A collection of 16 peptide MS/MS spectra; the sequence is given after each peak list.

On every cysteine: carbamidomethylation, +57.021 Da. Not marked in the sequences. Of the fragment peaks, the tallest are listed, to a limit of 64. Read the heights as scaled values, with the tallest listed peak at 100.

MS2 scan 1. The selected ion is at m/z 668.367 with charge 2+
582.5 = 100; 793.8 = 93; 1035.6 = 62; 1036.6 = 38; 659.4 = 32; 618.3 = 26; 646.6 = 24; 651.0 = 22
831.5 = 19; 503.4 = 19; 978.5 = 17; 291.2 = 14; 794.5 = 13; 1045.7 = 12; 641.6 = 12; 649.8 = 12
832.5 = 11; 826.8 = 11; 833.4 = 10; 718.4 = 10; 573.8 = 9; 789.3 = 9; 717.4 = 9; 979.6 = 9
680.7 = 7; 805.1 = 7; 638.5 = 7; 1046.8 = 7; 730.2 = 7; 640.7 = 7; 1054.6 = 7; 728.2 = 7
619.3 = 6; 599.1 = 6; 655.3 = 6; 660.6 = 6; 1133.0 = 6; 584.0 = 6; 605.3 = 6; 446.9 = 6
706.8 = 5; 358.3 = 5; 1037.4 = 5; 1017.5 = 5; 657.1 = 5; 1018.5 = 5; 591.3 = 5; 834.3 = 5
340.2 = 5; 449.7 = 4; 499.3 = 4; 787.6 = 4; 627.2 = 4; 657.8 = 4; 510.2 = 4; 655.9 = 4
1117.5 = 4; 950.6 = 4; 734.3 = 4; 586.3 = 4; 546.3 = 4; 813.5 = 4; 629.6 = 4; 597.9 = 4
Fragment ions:
m/z 291.2: y3 +SGK
m/z 503.4: y5 +LV
m/z 717.4: y7 +VD
m/z 831.5: y8 +N
m/z 978.5: y9 +F
m/z 1035.6: y10 +G
m/z 582.5: y11^2+ +K
m/z 358.3: b4
m/z 619.3: b6 +FN
m/z 718.4: b7 +V
m/z 1045.7: b10 +DLV
m/z 813.5: y8-H2O
m/z 340.2: b4-H2O
m/z 618.3: y6 or y12^2+
m/z 659.4: parent-H2O^2+
m/z 832.5: y8 isotope
m/z 979.6: y9 isotope
m/z 1036.6: y10 isotope
m/z 1046.8: b10 isotope
Possible sequences:
1. TAKGFNVDLVSGK (prob. 99%)

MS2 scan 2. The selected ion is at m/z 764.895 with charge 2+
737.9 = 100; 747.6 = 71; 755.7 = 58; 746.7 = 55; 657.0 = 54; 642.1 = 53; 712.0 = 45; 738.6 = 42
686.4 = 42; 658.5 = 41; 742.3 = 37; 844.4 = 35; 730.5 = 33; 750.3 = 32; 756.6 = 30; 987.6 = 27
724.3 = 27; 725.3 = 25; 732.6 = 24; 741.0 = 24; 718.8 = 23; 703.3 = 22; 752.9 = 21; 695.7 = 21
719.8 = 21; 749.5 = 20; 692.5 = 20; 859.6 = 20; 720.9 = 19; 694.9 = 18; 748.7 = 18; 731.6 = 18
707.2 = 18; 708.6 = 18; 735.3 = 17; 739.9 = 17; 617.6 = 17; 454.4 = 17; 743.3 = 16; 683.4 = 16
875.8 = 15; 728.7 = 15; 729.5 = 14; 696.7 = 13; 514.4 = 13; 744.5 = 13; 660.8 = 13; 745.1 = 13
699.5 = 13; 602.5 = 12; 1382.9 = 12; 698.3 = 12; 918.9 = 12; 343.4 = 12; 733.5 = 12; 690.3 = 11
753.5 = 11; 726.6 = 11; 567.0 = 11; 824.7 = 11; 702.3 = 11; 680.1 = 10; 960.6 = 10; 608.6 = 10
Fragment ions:
m/z 343.4: y3 +PVK
m/z 730.5: y6 +EEE
m/z 859.6: y7 +E
m/z 987.6: y8 +K
m/z 658.5: y11^2+ +NTL
m/z 514.4: a5
m/z 755.7: parent-H2O^2+
m/z 731.6: y6 isotope
Possible sequences:
1. NVNTLKEEEEPVK (prob. 99%)

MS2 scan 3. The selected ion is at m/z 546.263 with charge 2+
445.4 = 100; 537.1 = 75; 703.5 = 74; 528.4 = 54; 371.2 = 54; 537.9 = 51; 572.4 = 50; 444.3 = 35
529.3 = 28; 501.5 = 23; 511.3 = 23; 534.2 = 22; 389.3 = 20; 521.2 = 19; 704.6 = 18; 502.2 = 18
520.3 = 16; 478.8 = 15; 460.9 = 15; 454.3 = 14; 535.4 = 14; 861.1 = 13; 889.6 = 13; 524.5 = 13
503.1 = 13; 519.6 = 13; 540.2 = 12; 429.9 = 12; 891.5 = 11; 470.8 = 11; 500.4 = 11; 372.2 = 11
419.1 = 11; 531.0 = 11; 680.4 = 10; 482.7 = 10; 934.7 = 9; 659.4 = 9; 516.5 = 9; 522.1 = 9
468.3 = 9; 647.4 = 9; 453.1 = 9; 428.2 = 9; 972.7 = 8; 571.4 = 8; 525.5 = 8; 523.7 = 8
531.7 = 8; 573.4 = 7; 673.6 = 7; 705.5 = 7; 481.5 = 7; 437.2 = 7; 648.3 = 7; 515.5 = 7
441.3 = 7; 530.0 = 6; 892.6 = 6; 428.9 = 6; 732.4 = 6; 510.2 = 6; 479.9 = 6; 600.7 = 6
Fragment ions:
m/z 444.3: y4
m/z 572.4: y5 +Q
m/z 703.5: y6 +M
m/z 889.6: y7 +W
m/z 445.4: y7^2+
m/z 389.3: b3 +DSW
m/z 520.3: b4 +M
m/z 371.2: b3-H2O
m/z 537.1: parent-H2O^2+
m/z 372.2: b3-H2O isotope
m/z 573.4: y5 isotope
m/z 704.6: y6 isotope
Possible sequences:
1. DSWMQSPLK (prob. 95%)

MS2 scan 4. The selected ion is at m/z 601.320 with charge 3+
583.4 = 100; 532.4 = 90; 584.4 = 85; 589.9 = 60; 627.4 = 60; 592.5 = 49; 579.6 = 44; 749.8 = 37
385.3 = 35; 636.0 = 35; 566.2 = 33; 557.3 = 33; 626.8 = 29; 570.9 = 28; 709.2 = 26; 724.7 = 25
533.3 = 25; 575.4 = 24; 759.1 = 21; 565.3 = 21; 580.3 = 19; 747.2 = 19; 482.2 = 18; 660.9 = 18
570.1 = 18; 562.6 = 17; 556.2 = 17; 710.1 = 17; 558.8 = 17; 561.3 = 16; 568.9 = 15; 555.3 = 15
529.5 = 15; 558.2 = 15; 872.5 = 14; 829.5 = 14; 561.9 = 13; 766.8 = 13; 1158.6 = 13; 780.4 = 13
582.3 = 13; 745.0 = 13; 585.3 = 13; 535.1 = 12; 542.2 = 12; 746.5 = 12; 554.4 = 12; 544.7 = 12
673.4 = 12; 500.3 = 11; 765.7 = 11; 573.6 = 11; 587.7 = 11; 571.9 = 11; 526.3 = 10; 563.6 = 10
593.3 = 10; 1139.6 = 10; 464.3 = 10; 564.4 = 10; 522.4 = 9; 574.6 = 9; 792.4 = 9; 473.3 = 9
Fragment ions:
m/z 385.3: y3 +LPR
m/z 532.4: y4 +F
m/z 746.5: y6 +TI
m/z 660.9: y12^2+
m/z 759.1: y14^2+ +PV
m/z 482.2: b5
m/z 583.4: b6 +T
m/z 579.6: b12^2+
m/z 636.0: b13^2+ +I
m/z 565.3: b6-H2O
m/z 464.3: b10^2+ or b5-H2O
m/z 533.3: y4 isotope
Possible sequences:
1. NGNPVTTGVSETIFLPR (prob. 90%)

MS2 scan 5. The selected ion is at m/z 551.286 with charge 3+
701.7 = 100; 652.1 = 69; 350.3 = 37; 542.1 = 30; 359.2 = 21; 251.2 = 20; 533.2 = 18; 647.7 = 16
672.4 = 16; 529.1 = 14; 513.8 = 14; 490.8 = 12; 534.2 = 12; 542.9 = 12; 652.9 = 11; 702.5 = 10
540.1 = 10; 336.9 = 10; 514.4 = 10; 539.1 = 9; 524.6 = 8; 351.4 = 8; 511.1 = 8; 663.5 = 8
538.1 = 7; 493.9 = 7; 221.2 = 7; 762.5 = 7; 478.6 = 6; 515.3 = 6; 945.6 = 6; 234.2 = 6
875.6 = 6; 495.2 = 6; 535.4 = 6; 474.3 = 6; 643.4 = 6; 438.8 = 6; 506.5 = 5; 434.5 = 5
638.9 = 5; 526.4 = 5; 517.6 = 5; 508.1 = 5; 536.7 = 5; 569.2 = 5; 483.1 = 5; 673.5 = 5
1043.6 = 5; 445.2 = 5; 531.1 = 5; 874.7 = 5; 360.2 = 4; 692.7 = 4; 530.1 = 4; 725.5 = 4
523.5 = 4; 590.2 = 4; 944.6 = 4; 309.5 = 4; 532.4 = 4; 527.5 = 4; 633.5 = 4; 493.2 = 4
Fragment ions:
m/z 359.2: y3 +PSR
m/z 474.3: y4 +D
m/z 672.4: y6 +PT
m/z 336.9: y6^2+
m/z 652.1: y11^2+
m/z 701.7: y12^2+ +V
m/z 513.8: y13^3+ +H
m/z 251.2: b2 +LH
m/z 350.3: b3 +V
m/z 490.8: b8^2+
m/z 647.7: b11^2+ +PTD
m/z 539.1: y9^2+ or b9^2+
m/z 351.4: b3 isotope
m/z 360.2: y3 isotope
m/z 673.5: y6 isotope
Possible sequences:
1. LHVPEKFEPTDPSR (prob. 90%)

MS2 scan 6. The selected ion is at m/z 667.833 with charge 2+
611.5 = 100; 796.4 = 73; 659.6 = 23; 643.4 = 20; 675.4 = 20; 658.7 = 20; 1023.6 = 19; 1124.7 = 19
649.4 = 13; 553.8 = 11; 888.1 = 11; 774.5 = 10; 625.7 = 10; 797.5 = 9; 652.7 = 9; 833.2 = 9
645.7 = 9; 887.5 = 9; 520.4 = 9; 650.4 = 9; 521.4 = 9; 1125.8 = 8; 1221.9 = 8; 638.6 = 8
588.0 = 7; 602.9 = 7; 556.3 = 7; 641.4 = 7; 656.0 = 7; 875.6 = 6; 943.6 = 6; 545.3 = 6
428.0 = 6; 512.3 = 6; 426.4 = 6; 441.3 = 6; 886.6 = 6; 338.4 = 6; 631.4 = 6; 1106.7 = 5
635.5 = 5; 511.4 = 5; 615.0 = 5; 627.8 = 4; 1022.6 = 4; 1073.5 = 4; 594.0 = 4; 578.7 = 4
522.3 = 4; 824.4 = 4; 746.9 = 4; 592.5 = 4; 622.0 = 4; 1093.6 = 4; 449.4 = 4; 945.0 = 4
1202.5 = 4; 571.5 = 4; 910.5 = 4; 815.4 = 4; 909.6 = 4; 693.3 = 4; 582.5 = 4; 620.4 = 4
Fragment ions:
m/z 520.4: y4
m/z 649.4: y5 +E
m/z 796.4: y6 +F
m/z 909.6: y7 +I
m/z 1023.6: y8 +N
m/z 512.3: y8^2+
m/z 1124.7: y9 +T
m/z 1221.9: y10 +P
m/z 611.5: y10^2+
m/z 426.4: b4
m/z 631.4: y5-H2O
m/z 1106.7: y9-H2O
m/z 511.4: a5
m/z 797.5: y6 isotope
m/z 1125.8: y9 isotope
Possible sequences:
1. IPTNIFEEESR (prob. 99%)

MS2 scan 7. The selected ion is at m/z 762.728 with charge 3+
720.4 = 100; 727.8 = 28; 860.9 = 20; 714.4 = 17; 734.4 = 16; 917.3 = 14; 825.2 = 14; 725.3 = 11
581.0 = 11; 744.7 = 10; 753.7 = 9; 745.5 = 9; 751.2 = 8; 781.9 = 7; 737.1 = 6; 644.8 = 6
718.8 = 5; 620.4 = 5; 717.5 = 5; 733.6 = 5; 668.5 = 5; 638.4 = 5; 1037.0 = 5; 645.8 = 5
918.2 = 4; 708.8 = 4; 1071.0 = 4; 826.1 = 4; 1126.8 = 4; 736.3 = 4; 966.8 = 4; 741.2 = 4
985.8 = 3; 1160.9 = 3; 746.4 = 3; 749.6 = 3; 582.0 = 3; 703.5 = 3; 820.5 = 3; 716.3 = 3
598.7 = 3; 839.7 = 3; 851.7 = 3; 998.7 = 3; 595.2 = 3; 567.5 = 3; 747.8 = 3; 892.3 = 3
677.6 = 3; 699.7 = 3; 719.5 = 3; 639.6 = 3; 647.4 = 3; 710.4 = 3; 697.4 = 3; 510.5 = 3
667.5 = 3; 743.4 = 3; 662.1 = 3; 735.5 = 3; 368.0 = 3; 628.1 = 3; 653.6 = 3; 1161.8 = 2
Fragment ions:
m/z 734.4: y6
m/z 581.0: y10^2+
m/z 825.2: y14^2+
m/z 860.9: y15^2+ +A
m/z 917.3: y16^2+ +I
m/z 720.4: y19^3+ +PEV
m/z 567.5: b6
m/z 638.4: b7 +A
m/z 725.3: b8 +S
m/z 727.8: b14^2+
m/z 820.5: b9-H2O
m/z 735.5: y6 isotope
Possible sequences:
1. GAPEVIASLCKPETVPVDFEK (prob. 99%)

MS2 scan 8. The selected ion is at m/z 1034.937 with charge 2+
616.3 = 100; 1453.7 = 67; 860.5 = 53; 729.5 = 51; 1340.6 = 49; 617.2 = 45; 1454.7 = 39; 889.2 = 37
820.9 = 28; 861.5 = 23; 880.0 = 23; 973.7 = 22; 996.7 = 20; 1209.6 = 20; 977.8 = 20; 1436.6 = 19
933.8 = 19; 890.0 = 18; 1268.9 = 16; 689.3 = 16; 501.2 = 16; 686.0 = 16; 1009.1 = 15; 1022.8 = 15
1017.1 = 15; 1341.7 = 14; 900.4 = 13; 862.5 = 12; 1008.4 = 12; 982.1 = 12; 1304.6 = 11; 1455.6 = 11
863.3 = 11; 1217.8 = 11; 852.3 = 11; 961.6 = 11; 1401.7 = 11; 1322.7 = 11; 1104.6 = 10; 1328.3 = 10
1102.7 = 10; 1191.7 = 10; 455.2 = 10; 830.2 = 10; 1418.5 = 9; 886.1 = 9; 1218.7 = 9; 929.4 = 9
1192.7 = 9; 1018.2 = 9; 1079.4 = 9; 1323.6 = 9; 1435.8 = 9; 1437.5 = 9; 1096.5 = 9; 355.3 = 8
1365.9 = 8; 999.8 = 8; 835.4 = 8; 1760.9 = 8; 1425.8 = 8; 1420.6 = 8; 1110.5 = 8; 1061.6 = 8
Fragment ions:
m/z 616.3: y5
m/z 729.5: y6 +L
m/z 860.5: y7 +M
m/z 973.7: y8 +I
m/z 1102.7: y9 +E
m/z 889.2: y15^2+
m/z 852.3: b7
m/z 1096.5: b9 +DE
m/z 1209.6: b10 +I
m/z 1340.6: b11 +M
m/z 1453.7: b12 +L
m/z 835.4: b7-NH3
m/z 1079.4: b9-NH3
m/z 1435.8: b12-H2O
m/z 1436.6: b12-NH3
m/z 617.2: y5 isotope
m/z 861.5: y7 isotope
m/z 1341.7: b11 isotope
m/z 1437.5: b12-NH3 isotope
m/z 1454.7: b12 isotope
Possible sequences:
1. YEQGMNEDEIMLPTFHD (prob. 90%)

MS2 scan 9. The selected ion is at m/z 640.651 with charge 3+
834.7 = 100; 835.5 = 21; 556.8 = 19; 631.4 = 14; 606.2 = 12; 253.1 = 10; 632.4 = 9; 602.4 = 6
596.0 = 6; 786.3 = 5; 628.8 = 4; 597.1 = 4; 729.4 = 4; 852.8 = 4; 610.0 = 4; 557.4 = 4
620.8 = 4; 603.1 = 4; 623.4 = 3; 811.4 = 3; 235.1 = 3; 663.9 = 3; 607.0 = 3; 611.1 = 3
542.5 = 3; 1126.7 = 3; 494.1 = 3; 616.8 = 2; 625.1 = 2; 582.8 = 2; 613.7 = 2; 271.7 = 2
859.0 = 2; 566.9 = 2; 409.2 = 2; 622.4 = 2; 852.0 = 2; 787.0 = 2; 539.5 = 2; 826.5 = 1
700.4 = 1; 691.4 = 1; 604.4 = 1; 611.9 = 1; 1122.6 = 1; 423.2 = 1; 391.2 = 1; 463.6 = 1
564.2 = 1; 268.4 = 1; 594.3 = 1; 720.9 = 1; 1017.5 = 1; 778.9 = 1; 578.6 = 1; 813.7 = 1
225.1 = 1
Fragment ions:
m/z 542.5: y4
m/z 606.2: y11^2+
m/z 663.9: y12^2+ +D
m/z 729.4: y13^2+ +M
m/z 834.7: y15^2+ +PL
m/z 556.8: y15^3+
m/z 602.4: y16^3+ +H
m/z 253.1: b2 +DH
m/z 235.1: b2-H2O
m/z 623.4: b12-H2O^2+
Possible sequences:
1. DHPLMDGSVTPIDNRPR (prob. 99%)

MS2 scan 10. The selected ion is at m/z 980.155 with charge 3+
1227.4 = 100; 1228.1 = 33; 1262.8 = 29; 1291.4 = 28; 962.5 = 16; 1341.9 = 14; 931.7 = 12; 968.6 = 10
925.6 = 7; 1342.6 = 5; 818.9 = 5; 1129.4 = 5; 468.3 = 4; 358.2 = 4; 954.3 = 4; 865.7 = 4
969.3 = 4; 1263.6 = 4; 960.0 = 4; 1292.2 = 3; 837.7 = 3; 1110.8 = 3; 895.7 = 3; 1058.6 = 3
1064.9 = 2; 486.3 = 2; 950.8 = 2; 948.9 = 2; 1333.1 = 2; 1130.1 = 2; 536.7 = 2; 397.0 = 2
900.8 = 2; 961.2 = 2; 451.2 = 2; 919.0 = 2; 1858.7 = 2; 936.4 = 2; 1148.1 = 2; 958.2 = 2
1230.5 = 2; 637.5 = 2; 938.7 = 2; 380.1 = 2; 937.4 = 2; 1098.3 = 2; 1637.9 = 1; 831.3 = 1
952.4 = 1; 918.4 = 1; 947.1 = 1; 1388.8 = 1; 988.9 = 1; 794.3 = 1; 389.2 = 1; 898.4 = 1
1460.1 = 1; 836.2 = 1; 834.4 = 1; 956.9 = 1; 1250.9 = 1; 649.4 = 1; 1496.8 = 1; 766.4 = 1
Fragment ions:
m/z 536.7: y11^2+
m/z 865.7: y20^2+
m/z 900.8: y21^2+ +A
m/z 950.8: y22^2+ +V
m/z 1064.9: y24^2+ +EV
m/z 1129.4: y25^2+ +E
m/z 1227.4: y27^2+ +PV
m/z 1262.8: y28^2+ +A
m/z 1291.4: y29^2+ +G
m/z 1341.9: y30^2+ +T
m/z 358.2: b4
m/z 486.3: b6 +GA
m/z 931.7: y31-H2O^3+
m/z 468.3: b6-H2O
Possible sequences:
1. GAQTGAPVEEVVAAASGAAGGDDGGASARPLTK (prob. 90%)

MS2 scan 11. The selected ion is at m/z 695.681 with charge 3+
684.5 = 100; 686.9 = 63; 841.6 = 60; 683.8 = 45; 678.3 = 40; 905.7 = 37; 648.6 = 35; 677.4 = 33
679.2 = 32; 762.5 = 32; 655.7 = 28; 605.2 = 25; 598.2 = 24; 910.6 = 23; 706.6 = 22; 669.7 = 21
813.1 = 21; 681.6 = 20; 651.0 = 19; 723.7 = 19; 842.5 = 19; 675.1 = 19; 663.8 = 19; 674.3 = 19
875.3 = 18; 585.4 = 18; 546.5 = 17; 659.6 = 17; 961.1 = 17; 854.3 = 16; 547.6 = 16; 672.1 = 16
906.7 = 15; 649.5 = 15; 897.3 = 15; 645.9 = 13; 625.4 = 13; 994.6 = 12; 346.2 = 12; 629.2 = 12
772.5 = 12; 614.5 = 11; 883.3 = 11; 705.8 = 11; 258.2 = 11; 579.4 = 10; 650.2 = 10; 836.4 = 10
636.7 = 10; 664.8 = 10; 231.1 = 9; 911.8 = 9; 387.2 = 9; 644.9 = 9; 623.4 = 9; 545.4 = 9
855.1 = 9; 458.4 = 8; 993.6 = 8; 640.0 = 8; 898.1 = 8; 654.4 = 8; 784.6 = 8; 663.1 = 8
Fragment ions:
m/z 648.6: y11^2+
m/z 705.8: y12^2+ +D
m/z 762.5: y13^2+ +L
m/z 813.1: y14^2+ +T
m/z 841.6: y15^2+ +G
m/z 905.7: y16^2+ +Q
m/z 258.2: b2-H2O
m/z 387.2: b3-NH3
m/z 605.2: y10^2+ or y5-NH3
Possible sequences:
1. QFQGTLDSDRDVTNFLTK (prob. 99%)

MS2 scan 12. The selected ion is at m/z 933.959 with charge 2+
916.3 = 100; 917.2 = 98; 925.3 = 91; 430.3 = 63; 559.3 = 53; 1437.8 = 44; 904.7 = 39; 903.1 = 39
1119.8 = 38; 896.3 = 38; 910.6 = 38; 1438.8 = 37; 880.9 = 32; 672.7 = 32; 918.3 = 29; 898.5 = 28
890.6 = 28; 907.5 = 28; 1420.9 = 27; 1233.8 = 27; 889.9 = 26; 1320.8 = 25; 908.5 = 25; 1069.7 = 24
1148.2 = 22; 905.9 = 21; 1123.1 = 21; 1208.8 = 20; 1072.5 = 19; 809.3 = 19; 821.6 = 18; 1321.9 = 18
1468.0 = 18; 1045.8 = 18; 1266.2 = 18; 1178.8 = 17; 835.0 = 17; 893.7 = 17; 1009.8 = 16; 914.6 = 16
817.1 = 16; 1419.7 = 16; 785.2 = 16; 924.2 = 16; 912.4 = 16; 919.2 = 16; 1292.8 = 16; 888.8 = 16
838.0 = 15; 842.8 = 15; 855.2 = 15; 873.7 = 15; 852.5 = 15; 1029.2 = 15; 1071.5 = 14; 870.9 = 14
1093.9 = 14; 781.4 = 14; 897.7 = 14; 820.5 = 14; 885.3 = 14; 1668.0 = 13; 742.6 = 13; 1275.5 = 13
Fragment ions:
m/z 430.3: y4
m/z 559.3: y5 +E
m/z 672.7: y6 +L
m/z 1119.8: y9 +WNF
m/z 1233.8: y10 +N
m/z 1320.8: y11 +S
m/z 1468.0: y12 +F
m/z 785.2: y13^2+ +T
m/z 1668.0: y14 +V
m/z 1437.8: b12
m/z 1178.8: b10-NH3
m/z 1419.7: b12-H2O
m/z 1420.9: b12-NH3
m/z 925.3: parent-H2O^2+
m/z 1321.9: y11 isotope
m/z 1438.8: b12 isotope
Possible sequences:
1. QAVTFSNWNFLEPASR (prob. 99%)

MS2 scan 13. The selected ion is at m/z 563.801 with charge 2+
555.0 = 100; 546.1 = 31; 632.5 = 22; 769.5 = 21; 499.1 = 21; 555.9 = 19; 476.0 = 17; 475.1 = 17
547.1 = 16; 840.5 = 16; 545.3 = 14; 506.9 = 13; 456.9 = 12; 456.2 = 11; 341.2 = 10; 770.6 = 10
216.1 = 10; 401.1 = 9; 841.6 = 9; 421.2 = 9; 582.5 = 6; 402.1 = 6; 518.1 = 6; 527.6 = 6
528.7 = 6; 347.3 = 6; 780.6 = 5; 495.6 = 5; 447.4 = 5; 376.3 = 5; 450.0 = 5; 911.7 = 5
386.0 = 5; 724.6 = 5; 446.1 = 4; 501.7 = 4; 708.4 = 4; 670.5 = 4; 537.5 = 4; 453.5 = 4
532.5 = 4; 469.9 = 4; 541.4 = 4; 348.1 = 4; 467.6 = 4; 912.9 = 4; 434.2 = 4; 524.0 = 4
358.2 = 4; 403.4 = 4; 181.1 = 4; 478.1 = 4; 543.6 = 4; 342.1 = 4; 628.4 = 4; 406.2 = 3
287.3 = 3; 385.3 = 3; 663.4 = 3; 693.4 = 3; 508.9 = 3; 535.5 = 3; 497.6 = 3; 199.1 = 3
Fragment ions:
m/z 347.3: y3 +ATR
m/z 545.3: y5 +VV
m/z 632.5: y6 +S
m/z 769.5: y7 +H
m/z 385.3: y7^2+
m/z 840.5: y8 +A
m/z 456.2: y9^2+ +A
m/z 506.9: y10^2+ +T
m/z 216.1: b2 +NT
m/z 287.3: b3 +A
m/z 358.2: b4 +A
m/z 780.6: b8
m/z 199.1: b2-NH3
m/z 341.2: b4-NH3
m/z 663.4: b7-H2O
m/z 555.0: parent-H2O^2+
m/z 770.6: y7 isotope
m/z 841.6: y8 isotope
Possible sequences:
1. NTAAHSVVATR (prob. 99%)

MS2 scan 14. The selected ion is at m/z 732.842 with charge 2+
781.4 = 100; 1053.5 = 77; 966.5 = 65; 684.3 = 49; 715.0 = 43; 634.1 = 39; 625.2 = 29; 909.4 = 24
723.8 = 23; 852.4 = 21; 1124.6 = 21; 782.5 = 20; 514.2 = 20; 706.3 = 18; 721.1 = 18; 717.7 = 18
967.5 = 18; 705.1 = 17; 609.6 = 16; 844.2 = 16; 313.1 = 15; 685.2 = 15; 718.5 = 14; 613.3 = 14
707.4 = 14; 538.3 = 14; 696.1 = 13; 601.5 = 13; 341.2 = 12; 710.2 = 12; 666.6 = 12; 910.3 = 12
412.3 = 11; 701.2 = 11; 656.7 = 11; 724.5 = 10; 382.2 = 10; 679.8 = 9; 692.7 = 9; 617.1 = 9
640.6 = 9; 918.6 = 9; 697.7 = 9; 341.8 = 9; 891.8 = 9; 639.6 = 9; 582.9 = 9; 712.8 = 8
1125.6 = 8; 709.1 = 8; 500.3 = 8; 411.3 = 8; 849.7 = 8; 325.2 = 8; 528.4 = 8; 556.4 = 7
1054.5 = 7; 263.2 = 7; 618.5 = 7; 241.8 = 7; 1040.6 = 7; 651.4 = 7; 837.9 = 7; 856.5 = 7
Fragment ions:
m/z 538.3: y4
m/z 781.4: y7 +GDA
m/z 852.4: y8 +A
m/z 909.4: y9 +G
m/z 966.5: y10 +G
m/z 1053.5: y11 +S
m/z 1124.6: y12 +A
m/z 634.1: y14^2+ +AA
m/z 341.2: b4
m/z 412.3: b5 +A
m/z 556.4: b7 +SG
m/z 613.3: b8 +G
m/z 684.3: b9 +A
m/z 856.5: b11 +GD
m/z 706.3: y6-H2O
m/z 528.4: a7
m/z 723.8: parent-H2O^2+
m/z 685.2: b9 isotope
m/z 782.5: y7 isotope
m/z 910.3: y9 isotope
m/z 967.5: y10 isotope
m/z 1054.5: y11 isotope
m/z 1125.6: y12 isotope
Possible sequences:
1. VVAAASGGAGDAM[Oxidation]ESR (prob. 99%)

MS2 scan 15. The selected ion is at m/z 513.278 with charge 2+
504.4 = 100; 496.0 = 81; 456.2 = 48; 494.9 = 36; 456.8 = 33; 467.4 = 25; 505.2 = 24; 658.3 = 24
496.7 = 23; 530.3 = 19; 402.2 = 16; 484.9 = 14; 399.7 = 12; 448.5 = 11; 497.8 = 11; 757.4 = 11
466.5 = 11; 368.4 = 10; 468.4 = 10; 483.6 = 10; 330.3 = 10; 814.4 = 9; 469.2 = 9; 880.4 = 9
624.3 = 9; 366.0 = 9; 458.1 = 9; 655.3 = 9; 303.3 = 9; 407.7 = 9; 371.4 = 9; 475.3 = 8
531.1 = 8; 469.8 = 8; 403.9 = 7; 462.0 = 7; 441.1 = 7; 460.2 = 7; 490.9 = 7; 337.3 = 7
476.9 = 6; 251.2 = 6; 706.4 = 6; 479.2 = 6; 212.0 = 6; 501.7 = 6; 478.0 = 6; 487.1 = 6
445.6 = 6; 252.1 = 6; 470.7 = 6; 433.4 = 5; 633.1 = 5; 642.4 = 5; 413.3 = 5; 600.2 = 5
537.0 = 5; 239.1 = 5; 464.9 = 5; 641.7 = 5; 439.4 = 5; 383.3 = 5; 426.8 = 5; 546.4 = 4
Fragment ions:
m/z 303.3: y2 +QR
m/z 402.2: y3 +V
m/z 530.3: y4 +Q
m/z 658.3: y5 +Q
m/z 757.4: y6 +V
m/z 814.4: y7 +G
m/z 407.7: y7^2+
m/z 456.2: y8^2+ +P
m/z 212.0: b2 +NP
m/z 624.3: b6
m/z 251.2: b3-H2O
m/z 479.2: b5-NH3
m/z 706.4: b7-NH3
m/z 504.4: parent-H2O^2+
m/z 531.1: y4 isotope
Possible sequences:
1. NPGVQQVQR (prob. 99%)

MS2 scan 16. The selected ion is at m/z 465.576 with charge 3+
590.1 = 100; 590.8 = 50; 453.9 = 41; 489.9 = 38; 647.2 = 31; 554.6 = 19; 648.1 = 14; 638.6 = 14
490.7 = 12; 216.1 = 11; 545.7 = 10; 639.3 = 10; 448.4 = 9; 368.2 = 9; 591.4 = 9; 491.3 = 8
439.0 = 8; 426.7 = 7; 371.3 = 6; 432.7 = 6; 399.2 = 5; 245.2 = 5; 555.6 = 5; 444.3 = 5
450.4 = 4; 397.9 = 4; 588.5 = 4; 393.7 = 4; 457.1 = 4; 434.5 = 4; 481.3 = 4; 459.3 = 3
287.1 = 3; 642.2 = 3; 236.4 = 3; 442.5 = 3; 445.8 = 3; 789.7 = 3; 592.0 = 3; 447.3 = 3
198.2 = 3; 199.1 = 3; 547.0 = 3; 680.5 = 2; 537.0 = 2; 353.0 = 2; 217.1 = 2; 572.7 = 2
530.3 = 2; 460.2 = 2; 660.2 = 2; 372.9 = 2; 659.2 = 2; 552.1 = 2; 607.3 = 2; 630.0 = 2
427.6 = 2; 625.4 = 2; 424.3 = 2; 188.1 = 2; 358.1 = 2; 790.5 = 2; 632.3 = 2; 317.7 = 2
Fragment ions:
m/z 368.2: y6^2+
m/z 660.2: b6
m/z 554.6: b10^2+
m/z 639.3: y11-H2O^2+
m/z 545.7: b10-H2O^2+ or b10-NH3^2+
Possible sequences:
1. VLCVTSCSLSLR (prob. 90%)

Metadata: This sample is of Canis lupus familiaris origin. Recorded for this sample: treatment: GST-galectin 8 pull-down; extract: apical biotinylation and two-step affinity purification. Digestion of the proteins employed trypsin. These are CID spectra acquired on LTQ Orbitrap Elite. Fragment masses are of low resolution, good to about 0.5 m/z.